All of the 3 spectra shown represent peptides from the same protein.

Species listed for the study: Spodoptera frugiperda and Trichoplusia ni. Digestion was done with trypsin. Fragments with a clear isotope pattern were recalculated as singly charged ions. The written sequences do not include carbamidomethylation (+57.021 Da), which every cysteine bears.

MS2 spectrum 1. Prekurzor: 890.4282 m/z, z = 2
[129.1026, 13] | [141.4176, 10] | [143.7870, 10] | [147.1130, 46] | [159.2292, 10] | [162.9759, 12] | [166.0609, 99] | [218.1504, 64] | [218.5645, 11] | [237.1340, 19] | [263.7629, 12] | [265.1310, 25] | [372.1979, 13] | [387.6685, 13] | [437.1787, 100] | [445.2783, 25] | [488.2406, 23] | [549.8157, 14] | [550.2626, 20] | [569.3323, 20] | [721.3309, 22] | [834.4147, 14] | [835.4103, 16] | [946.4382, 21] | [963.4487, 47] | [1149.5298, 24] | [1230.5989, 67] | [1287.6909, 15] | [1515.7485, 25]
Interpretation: [+27.9949]-HVGDLGNIEADADGAVAK - 0.85
Annotated peaks: 147.1130: y1 | 218.1504: y2 | 445.2783: y5 | 946.4382: y10 | 1230.5989: y13 | 1515.7485: y16 | 166.0609: b1 | 265.1310: b2 | 437.1787: b4 | 550.2626: b5 | 721.3309: b7 | 834.4147: b8 | 963.4487: b9 | 1149.5298: b11 | 129.1026: y1-H2O | 237.1340: a2

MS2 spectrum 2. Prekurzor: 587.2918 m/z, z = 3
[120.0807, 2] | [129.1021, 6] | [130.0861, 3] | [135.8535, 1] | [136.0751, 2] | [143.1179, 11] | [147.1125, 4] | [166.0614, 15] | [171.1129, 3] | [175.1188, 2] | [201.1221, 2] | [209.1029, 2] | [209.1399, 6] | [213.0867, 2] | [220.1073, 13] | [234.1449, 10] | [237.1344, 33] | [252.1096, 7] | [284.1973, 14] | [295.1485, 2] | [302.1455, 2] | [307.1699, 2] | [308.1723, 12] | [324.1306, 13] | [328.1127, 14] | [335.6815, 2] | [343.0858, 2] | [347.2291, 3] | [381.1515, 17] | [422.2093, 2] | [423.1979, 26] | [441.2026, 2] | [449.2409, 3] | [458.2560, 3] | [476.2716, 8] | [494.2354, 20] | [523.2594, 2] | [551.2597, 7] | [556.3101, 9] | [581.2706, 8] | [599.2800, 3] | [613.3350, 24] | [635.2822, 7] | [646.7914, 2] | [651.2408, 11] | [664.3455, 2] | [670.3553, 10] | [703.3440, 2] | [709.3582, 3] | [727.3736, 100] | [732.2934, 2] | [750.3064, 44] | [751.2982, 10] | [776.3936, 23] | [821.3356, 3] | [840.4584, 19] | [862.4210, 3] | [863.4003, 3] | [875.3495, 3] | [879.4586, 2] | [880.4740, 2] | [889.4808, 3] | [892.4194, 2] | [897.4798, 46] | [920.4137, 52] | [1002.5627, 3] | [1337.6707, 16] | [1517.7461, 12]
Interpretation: VHADPDDLGIGGHELSK - 0.99
Annotated peaks: 147.1125: y1 | 234.1449: y2 | 347.2291: y3 | 476.2716: y4 | 613.3350: y5 | 307.1699: y5(2+) | 670.3553: y6 | 335.6815: y6(2+) | 727.3736: y7 | 840.4584: y8 | 897.4798: y9 | 449.2409: y9(2+) | 1337.6707: y13 | 237.1344: b2 | 308.1723: b3 | 423.1979: b4 | 635.2822: b6 | 750.3064: b7 | 863.4003: b8 | 920.4137: b9 | 129.1021: y1-H2O | 130.0861: y1-NH3 | 458.2560: y4-H2O | 709.3582: y7-H2O | 879.4586: y9-H2O | 732.2934: b7-H2O | 209.1399: a2 | 892.4194: a9 | 143.1179: internal-LG-CO | 171.1129: internal-LG | 201.1221: internal-LS | 209.1029: internal-HA | 213.0867: internal-DP | 252.1096: internal-GGH | 284.1973: internal-LGI | 324.1306: internal-HAD | 328.1127: internal-DPD | 381.1515: internal-GGHE

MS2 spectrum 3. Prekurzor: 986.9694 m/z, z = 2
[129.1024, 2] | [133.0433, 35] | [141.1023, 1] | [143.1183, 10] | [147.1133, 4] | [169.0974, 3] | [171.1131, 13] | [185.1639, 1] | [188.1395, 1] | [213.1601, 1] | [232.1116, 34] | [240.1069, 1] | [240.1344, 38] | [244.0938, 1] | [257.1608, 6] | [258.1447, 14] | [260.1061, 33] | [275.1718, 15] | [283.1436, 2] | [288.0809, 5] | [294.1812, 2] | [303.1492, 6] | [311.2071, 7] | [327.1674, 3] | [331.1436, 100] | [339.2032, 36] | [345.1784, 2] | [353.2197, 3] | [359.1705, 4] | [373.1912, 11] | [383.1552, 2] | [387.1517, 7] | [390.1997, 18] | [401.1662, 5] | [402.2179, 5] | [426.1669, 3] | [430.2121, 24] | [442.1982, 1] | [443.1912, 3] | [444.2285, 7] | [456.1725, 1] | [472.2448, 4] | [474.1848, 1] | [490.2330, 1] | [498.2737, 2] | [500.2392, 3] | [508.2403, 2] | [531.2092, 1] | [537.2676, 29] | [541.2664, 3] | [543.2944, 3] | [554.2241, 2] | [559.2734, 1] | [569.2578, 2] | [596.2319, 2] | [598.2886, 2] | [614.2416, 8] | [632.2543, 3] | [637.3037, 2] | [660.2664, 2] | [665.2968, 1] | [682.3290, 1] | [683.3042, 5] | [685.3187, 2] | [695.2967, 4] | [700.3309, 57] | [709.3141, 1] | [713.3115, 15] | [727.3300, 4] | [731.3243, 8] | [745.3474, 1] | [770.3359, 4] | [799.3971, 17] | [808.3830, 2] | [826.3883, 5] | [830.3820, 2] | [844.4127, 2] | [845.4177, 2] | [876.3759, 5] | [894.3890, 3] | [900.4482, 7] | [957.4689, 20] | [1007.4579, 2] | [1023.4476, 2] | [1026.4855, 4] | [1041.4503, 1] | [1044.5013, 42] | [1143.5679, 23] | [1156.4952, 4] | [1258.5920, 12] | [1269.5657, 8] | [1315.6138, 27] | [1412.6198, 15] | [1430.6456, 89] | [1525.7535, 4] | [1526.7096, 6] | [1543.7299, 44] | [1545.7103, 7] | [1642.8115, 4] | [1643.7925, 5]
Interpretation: AVCVLN[+0.9840]GDVSGTVYFDQK - 0.99
Annotated peaks: 147.1133: y1 | 275.1718: y2 | 390.1997: y3 | 537.2676: y4 | 700.3309: y5 | 799.3971: y6 | 900.4482: y7 | 957.4689: y8 | 1044.5013: y9 | 1143.5679: y10 | 1258.5920: y11 | 1315.6138: y12 | 1430.6456: y13 | 1543.7299: y14 | 1642.8115: y15 | 171.1131: b2 | 331.1436: b3 | 430.2121: b4 | 543.2944: b5 | 129.1024: y1-H2O | 257.1608: y2-H2O | 258.1447: y2-NH3 | 683.3042: y5-NH3 | 1026.4855: y9-H2O | 1526.7096: y14-NH3 | 143.1183: a2 | 303.1492: a3 | 402.2179: a4 | 185.1639: internal-VL-CO | 213.1601: internal-VL | 232.1116: internal-VC-CO | 244.0938: internal-DQ | 260.1061: internal-VC | 288.0809: internal-N[+0.9840]GD | 345.1784: internal-VSGT | 373.1912: internal-CVL | 387.1517: internal-N[+0.9840]GDV | 401.1662: internal-LN[+0.9840]GD | 426.1669: internal-YFD | 554.2241: internal-YFDQ | 133.0433: immonium C(cam)

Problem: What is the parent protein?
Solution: Superoxide dismutase [Cu-Zn] (LOC113505811, A0A7E5WV88, Trichoplusia ni).

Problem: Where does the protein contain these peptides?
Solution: AVCVLNGDVSGTVYFDQK (5-22), HVGDLGNIEADADGAVAK (79-96), VHADPDDLGIGGHELSK (119-135).

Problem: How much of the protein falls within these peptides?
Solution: 53 of the 154 residues, or 34%.